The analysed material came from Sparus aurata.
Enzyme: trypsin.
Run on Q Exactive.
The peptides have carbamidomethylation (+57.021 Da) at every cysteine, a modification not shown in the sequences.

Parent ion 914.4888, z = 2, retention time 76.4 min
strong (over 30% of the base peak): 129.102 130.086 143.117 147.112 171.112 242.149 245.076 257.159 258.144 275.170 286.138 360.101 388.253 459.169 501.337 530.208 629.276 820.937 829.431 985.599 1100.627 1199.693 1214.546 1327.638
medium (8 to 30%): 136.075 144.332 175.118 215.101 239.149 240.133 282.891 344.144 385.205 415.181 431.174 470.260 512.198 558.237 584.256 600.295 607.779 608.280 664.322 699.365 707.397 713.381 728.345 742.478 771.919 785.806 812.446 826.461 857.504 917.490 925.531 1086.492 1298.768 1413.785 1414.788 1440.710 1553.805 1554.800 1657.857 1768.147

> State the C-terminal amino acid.
Lysine (K).

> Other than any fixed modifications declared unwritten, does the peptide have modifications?
None.

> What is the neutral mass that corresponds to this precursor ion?
It is 1826.963 Da, since (m/z − 1.00728) × 2 gives that value.

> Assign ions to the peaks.
y1-18 (129.102), y1-17 (130.086), a2 (143.117), y1 (147.112), b2 (171.112), internal VD (215.101), internal QI (242.149), internal DE (245.076), y2-18 (257.159), a3 (258.144), y2 (275.170), b3 (286.138), internal VDE (344.144), internal DED (360.101), y3 (388.253), b4 (415.181), internal VDED (459.169), internal DQIL (470.260), y4 (501.337), b5-18 (512.198), b5 (530.208), b11^2+ (607.779), b11^2+ 13C (608.280), b6 (629.276), b12^2+ (664.322), y12^2+ (707.397), b7 (728.345), y6 (742.478), y13^2+ (771.919), y14^2+ (829.431), y7 (857.504), y8 (985.599), b10 (1086.492), y9 (1100.627), y10 (1199.693), b11 (1214.546), y11 (1298.768), b12 (1327.638), y12 (1413.785), y12 13C (1414.788), b13 (1440.710), b14 (1553.805), b14 13C (1554.800), y14 (1657.857)

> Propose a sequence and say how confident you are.
1. AVDEDVVDKDQILLQK 0.99

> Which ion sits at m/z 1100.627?
For m/z 1100.627, the assignment is y9: the last 9 residues (DKDQILLQK), charge 1+.

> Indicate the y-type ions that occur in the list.
y1, y2, y3, y4, y6, y7, y8, y9, y10, y11, y12, y13 and y14.